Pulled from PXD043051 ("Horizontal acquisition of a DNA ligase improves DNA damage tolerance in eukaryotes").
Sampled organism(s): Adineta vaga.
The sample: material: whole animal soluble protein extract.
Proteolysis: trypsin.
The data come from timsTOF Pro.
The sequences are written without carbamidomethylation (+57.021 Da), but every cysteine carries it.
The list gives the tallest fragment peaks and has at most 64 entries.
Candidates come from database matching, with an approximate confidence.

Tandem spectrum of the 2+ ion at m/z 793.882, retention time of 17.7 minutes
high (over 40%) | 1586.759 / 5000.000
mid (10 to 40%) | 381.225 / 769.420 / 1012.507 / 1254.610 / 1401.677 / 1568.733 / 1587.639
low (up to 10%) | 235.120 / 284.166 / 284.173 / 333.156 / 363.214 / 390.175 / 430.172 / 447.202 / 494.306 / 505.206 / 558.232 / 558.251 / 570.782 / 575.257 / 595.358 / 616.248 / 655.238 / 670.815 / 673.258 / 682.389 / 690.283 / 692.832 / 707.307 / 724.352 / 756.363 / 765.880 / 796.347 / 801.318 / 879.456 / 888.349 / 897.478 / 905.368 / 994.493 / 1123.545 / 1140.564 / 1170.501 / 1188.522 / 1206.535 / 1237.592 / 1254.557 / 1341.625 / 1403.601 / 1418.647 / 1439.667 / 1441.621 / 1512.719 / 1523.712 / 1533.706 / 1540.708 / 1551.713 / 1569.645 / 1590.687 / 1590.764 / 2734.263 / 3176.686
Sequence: GQFNQDQSSTLPHK
Reliability: 0.99
Modified residues: none; Formula: C67H103N21O24; Explained intensity: 65%; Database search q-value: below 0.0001; Precursor neutral mass: 1585.749 Da; Stretches of unproven order: G1-Q2, H13-K14
Assignments: 1586.759 precursor, 381.225 y3, 1401.677 y12, 1012.507 y9, 769.420 y7, 1254.610 y11, 897.478 y8, 682.389 y6, 1140.564 y10, 595.358 y5, 558.232 b5-NH3, 494.306 y4, 690.283 b6, 1237.592 y11-NH3, 1123.545 y10-NH3, 905.368 b8, 575.257 b5, 1188.522 b11-H2O, 447.202 b4, 692.832 y12-NH3++, 363.214 y3-H2O, 1512.719 y13-NH3, 673.258 b6-NH3, 430.172 b4-NH3, 284.173 y2, 888.349 b8-NH3, 994.493 y9-H2O, 333.156 b3, 801.318 b7-NH3, 1206.535 b11, 235.120 internal PH, 505.206 internal FNQD, 570.782 y10++, 756.363 y13-H2O++, 390.175 internal QFN